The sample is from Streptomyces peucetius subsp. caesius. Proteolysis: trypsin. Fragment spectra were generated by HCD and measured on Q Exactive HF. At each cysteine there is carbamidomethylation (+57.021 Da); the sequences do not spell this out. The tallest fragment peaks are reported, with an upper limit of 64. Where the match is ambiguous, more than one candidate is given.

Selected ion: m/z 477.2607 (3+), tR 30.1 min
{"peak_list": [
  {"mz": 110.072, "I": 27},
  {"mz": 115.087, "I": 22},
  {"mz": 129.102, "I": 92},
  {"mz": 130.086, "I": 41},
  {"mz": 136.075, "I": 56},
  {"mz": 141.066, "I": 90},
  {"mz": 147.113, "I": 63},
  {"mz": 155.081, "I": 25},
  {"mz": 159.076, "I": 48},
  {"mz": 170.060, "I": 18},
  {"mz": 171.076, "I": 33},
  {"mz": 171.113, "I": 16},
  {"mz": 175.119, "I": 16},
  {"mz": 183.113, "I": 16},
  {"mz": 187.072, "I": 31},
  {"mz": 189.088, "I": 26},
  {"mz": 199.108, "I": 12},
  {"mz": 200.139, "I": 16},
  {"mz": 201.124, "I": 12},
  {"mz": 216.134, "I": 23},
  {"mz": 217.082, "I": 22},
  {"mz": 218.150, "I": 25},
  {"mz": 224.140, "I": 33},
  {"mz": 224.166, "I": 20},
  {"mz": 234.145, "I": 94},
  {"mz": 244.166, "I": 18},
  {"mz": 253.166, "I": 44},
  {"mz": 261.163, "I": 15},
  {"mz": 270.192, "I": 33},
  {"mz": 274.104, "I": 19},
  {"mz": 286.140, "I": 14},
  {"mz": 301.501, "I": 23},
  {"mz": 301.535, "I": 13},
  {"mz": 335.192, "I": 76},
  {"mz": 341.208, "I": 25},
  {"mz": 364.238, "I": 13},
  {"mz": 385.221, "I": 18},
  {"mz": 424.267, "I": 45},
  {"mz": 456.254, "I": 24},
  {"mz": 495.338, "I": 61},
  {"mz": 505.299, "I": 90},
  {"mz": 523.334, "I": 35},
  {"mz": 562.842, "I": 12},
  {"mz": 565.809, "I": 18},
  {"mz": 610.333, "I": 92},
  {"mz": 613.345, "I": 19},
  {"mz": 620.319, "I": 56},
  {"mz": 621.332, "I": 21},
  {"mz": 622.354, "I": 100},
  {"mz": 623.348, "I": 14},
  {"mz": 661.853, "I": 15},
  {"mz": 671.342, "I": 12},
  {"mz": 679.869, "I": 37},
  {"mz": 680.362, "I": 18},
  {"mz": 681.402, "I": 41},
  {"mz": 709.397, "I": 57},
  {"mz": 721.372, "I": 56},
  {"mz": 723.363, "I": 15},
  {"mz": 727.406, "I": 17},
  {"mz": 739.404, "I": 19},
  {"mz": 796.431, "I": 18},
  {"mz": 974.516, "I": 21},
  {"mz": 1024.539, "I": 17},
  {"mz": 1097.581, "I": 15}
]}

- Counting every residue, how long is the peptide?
  14 residues.

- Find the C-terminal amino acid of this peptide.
  Lysine, i.e. K.

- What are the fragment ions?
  {"129.102": "y1-18", "130.086": "y1-17", "147.113": "y1", "155.081": "internal PG", "159.076": "a2", "171.076": "internal TS-18", "171.113": "internal GL", "183.113": "internal VT-18", "187.072": "b2", "189.088": "internal TS", "201.124": "internal VT", "216.134": "y2-18", "217.082": "internal TD", "234.145": "y2", "270.192": "internal IR", "274.104": "internal TDG", "286.140": "internal DGL", "335.192": "y3", "385.221": "internal DIR", "424.267": "internal IRPG", "456.254": "b4", "505.299": "y5", "565.809": "y11^2+", "610.333": "b6", "613.345": "y12-18^2+", "620.319": "y6", "622.354": "y12^2+", "679.869": "y13^2+", "681.402": "a7", "709.397": "b7", "721.372": "y7", "974.516": "y10"}

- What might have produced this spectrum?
  ADIRPGVTDGLTSK
Estimated confidence: high
Competing matches: none close

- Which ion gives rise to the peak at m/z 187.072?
  The peak at m/z 187.072 belongs to b2, i.e. the first 2 residues (AD), charge 1+.

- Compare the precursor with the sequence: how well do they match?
  The error is +2.1 ppm, given a calculated m/z of 477.2597.

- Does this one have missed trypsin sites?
  None present.

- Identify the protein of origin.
  MTH1187 family thiamine-binding protein (OGH68_25240, A0ABY6IBT9), residues 74 to 87.